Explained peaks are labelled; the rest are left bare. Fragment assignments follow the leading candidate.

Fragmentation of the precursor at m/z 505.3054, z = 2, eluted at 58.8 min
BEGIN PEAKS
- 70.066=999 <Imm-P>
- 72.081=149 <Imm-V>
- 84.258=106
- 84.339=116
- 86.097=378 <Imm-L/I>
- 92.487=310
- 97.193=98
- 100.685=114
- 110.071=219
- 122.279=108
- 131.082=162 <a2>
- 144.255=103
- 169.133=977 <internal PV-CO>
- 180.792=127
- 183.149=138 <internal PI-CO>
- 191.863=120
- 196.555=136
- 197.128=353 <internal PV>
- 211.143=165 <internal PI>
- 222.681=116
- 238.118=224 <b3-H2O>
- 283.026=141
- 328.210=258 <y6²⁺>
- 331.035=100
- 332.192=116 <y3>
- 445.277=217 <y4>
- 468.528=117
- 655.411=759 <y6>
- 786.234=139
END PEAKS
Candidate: ASPVPILNAK
Est. probability: 0.90
Elemental formula: C46H80N12O13
Matched intensity: 69%
Cleavages seen: 3 of 9
Protein: acetyl-CoA carboxylase (ACACA, A0A671UZ66)
Residues: 1927-1936
Taxon: Sparus aurata
Neutral mass: 1008.596 Da

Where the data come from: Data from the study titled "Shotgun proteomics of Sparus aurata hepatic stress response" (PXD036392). Sample organism: Sparus aurata. Recorded for this sample: material: liver; trial: overcrowding; time: 54 days. Protease for the digest: trypsin. The experiment used Q Exactive as its mass spectrometer.